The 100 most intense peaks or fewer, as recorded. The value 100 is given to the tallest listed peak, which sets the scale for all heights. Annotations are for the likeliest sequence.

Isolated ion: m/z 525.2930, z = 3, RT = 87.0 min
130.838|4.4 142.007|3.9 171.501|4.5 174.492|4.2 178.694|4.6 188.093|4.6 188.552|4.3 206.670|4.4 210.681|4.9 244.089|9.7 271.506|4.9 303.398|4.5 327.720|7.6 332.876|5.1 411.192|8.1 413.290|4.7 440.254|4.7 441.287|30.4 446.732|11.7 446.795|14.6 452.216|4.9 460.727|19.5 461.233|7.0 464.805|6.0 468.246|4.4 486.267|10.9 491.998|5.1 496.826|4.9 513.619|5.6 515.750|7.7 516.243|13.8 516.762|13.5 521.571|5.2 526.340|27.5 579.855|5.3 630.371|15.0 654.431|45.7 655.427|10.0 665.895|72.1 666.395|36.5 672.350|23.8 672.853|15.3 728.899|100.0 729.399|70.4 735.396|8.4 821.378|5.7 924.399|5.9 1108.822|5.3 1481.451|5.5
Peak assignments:
654.431,y6
327.720,y6 2+
579.855,y11 2+
630.371,y12 2+ +T
665.895,y13 2+ +A
244.089,b2 +NE
821.378,b8
411.192,b8 2+
460.727,b9 2+ +V
672.350,b13 2+
728.899,b14 2+ +L
452.216,b9-NH3 2+
461.233,b9 2+ 13C
666.395,y13 2+ 13C
672.853,b13 2+ 13C
729.399,b14 2+ 13C
Matches: {"NEATGGKYVPRAVLV": "confident, 99%"}
Modifications: none; Theoretical neutral mass: 1572.8624 Da; Share of listed intensity explained: 63%; Cleavages seen: 7 of 14; Protein match: Tubulin beta-4B chain (TUBB4B, P68371); Residues: 52-66; Protein's organism: Homo sapiens

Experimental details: The sample is from Homo sapiens. Experimental condition: material: peripheral blood mononuclear cells; clinical group: acute myeloid leukemia; extract: HLA-bound peptides (immunoprecipitation). The workflow contained no protease digestion step. The spectra were recorded with CID fragmentation.